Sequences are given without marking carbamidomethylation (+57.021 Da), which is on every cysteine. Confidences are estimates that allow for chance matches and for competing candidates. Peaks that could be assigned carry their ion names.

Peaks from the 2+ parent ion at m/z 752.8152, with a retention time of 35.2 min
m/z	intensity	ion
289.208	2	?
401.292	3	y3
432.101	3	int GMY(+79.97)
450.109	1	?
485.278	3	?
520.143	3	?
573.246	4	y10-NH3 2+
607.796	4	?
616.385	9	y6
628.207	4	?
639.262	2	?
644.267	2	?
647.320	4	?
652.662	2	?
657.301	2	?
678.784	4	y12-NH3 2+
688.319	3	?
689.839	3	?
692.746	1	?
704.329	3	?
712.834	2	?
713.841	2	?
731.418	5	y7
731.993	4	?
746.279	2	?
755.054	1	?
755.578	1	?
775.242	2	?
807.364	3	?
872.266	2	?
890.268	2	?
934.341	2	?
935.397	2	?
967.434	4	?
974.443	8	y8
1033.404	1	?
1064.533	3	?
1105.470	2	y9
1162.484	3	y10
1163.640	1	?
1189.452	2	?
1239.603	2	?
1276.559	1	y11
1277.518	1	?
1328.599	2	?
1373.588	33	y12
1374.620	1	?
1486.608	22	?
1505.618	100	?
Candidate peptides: {"MPNGMY(+79.97)DGSALIR": 0.90}
PTMs: phosphorylation on Y6 | Bond coverage: 8 of 12 | Protein's organism: Homo sapiens | Measured neutral mass: 1503.616 Da | Order not shown by the fragments: G8-A10, L11-R13

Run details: Sample from Homo sapiens. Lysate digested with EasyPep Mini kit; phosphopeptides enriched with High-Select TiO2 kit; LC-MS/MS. Sample conditions: strain: HEK293T; material: cell lysate; extract: TiO2 phosphopeptide enrichment. Proteolytic enzyme: trypsin.